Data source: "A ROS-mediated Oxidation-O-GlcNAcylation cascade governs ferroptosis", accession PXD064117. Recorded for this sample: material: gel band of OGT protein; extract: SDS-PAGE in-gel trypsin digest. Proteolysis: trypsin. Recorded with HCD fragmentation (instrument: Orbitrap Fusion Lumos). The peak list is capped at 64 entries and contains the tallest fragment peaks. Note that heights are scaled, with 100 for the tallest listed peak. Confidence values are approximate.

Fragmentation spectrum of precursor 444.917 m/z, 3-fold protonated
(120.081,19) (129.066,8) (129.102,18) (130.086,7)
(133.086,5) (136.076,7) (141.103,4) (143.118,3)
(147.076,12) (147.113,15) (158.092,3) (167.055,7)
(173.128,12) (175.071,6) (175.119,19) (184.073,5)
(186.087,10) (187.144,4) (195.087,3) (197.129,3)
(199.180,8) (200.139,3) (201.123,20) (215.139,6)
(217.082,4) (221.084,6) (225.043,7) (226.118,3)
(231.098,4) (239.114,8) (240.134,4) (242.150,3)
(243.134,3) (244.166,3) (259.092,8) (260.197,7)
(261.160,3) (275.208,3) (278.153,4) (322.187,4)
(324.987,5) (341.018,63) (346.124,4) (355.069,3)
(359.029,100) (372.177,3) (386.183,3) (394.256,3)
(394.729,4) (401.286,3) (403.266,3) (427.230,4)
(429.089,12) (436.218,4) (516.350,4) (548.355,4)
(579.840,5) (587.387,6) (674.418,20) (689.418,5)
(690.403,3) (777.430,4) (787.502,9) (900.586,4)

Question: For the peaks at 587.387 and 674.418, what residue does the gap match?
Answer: A gap of 87.031 fits serine (S), residue mass 87.032.

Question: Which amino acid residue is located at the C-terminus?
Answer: Lysine [K].

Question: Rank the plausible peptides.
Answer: SSEELLSALQKK - secure, 99%

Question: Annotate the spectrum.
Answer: {"129.102": "y1-H2O", "130.086": "y1-NH3", "147.076": "a2", "147.113": "y1", "175.071": "b2", "275.208": "y2", "394.256": "y7++", "403.266": "y3", "516.350": "y4", "579.840": "y10++", "587.387": "y5", "674.418": "y6", "787.502": "y7", "900.586": "y8"}